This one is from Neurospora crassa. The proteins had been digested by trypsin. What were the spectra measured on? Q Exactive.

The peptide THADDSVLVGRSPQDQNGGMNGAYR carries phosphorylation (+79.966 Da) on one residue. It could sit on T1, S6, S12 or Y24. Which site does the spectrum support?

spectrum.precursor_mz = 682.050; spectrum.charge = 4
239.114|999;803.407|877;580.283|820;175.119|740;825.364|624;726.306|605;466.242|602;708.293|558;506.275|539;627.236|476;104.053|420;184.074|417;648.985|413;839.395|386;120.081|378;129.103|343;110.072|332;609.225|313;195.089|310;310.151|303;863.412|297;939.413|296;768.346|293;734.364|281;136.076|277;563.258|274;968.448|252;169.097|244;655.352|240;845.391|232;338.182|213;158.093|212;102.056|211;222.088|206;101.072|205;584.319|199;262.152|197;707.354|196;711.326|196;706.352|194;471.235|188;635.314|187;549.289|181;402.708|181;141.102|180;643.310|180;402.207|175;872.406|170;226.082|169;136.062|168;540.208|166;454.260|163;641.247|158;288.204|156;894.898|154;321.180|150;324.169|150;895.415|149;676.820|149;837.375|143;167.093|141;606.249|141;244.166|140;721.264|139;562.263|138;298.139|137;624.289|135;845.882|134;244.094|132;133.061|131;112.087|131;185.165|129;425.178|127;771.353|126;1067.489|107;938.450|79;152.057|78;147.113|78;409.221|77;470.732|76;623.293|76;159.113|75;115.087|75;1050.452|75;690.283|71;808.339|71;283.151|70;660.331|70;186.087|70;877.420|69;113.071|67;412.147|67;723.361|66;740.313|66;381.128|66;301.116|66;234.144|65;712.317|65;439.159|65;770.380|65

site: S12 | peptide: THADDSVLVGRS(+79.97)PQDQNGGMNGAYR. Fits S12, not S6: b6 at 627.236, b7 at 726.306 and b8 at 839.395. b2 at 239.114, b6 at 627.236 and b7 at 726.306 can be matched with the modification on S12, but not with it on T1. The observation of y4 at 466.242, y5 at 580.283 and y8 at 825.364 is consistent with S12 and inconsistent with Y24.

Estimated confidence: secure
Annotation:
mz,ion
101.072,Q immonium
104.053,M immonium
110.072,H immonium
112.087,R-NH3 immonium
136.076,Y immonium
158.093,y1-NH3
175.119,y1
239.114,b2
244.094,int QD
310.151,b3
338.182,y2
381.128,int GRS(+79.97)
409.221,y3
425.178,b4
439.159,int HADD
466.242,y4
540.208,b5
563.258,y5-NH3
580.283,y5
609.225,b6-H2O
627.236,b6
708.293,b7-H2O
711.326,y6
723.361,b14-H3PO4 2+
726.306,b7
768.346,y7
808.339,y8-NH3
825.364,y8
839.395,b8
938.450,b9
939.413,y9
1050.452,y10-NH3